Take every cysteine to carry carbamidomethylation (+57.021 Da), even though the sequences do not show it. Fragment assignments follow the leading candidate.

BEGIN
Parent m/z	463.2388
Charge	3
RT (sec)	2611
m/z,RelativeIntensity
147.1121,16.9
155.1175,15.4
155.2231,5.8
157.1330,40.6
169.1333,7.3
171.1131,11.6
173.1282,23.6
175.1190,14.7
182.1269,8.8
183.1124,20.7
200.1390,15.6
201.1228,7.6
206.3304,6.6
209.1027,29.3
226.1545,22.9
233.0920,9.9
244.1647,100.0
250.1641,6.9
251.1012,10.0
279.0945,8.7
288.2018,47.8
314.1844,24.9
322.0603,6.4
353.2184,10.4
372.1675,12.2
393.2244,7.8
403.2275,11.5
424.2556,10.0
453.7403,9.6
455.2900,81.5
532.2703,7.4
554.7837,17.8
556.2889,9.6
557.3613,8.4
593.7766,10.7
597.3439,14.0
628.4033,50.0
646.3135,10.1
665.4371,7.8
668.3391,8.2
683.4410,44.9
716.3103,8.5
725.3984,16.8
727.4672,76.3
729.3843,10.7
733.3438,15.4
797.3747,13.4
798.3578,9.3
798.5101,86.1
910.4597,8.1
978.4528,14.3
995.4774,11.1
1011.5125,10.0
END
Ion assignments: 175.12 = y1 +R, 288.20 = y2 +L, 403.23 = y3 +D, 532.27 = y4 +E, 646.31 = y5 +N, 733.34 = y6 +S, 995.48 = y8 +YV, 393.22 = b4, 556.29 = b5 +Y, 716.31 = y6-NH3, 978.45 = y8-NH3, 593.78 = y10-NH3++, 157.13 = a2
Candidates, best first:
1. AIAHYVSNEDLR (90%)
Chemical formula: C60H94N18O20; Mass error: +3.9 ppm; Share of listed intensity explained: 20%; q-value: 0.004; Observed mass: 1386.695 Da; Order taken from the database: A1-H4

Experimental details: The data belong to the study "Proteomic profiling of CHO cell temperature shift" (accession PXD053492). Derived from Cricetulus griseus. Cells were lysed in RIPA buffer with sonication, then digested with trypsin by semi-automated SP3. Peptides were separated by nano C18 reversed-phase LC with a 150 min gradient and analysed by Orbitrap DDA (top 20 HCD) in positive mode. Recorded for this sample: strain: CHO-K1 (monoclonal antibody producing); material: cells; medium: SFM-II; treatment: temperature shift to 31 °C. enzyme=trypsin. Spectra from Orbitrap Eclipse, fragmentation method HCD.